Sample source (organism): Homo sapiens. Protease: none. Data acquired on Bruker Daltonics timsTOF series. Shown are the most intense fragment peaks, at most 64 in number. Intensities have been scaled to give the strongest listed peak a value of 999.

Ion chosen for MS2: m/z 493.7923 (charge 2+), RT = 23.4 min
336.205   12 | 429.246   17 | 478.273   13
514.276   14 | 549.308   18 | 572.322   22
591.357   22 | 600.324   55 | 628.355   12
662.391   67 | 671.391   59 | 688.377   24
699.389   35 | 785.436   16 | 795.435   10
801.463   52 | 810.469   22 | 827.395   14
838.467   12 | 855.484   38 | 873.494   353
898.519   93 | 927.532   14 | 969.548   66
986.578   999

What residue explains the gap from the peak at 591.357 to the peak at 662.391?
The separation is 71.034, consistent with alanine (A) at residue mass 71.037.

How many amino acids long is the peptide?
It has 9 residues.

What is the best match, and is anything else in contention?
- APRAFGVRL (very high)

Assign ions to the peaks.
572.32 (a6); 591.36 (y5); 600.32 (b6); 662.39 (y6); 671.39 (a7); 699.39 (b7); 801.46 (y7-NH3); 838.47 (b8-NH3); 855.48 (b8); 898.52 (y8-NH3); 986.58 (parent)

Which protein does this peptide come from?
Rho GTPase-activating protein 23 (ARHGAP23, Q9P227), residues 899 to 907.